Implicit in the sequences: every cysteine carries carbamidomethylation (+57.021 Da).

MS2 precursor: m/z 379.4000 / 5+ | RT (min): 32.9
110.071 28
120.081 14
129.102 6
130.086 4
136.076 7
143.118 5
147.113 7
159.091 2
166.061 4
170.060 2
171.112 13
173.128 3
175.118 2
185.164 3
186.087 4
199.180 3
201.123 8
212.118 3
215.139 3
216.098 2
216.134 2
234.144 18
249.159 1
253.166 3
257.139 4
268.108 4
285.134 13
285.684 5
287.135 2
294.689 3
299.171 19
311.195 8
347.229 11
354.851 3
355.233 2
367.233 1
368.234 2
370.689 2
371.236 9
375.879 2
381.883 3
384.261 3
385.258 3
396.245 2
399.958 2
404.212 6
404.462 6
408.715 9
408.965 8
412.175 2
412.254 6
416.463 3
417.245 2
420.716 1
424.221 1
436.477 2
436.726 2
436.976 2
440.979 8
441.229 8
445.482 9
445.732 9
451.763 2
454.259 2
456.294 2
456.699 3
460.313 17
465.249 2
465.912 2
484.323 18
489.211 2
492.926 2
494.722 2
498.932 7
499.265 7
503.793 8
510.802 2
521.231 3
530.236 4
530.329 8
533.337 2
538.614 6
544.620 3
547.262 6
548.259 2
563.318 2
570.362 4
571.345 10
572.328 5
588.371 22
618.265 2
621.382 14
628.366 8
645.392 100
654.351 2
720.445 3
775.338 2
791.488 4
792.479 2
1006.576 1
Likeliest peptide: LFHTSYHSQAVHIRPV selected as M+1 (0.85)
Modified residues: none; Elemental formula: C87H130N26O22; Protein: GPI-anchor transamidase component PIGT (PIGT, Q969N2); Location: 210-225; Observed mass: 1891.964 Da (M+1 peak); Order not shown by the fragments: L1-F2, S5-Y6, S8-Q9, P15-V16
Identified fragments: immonium H 110.071, immonium F 120.081, immonium Y 136.076, y2 215.139, internal SQA 287.135, internal QAV 299.171, y5²⁺ 311.195, y3 371.236, y10³⁺ 381.883, y7²⁺ 396.245, y8-NH3²⁺ 451.763, y12³⁺ 465.249, y4 484.323, internal HTSY 489.211, y13³⁺ 498.932, b4 499.265, y9²⁺ 503.793, y14³⁺ 544.620, y10-H2O²⁺ 563.318, y5 621.382, y6 720.445, y7 791.488, y9 1006.576

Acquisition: Sample source (organism): Homo sapiens. Fragmentation | HCD.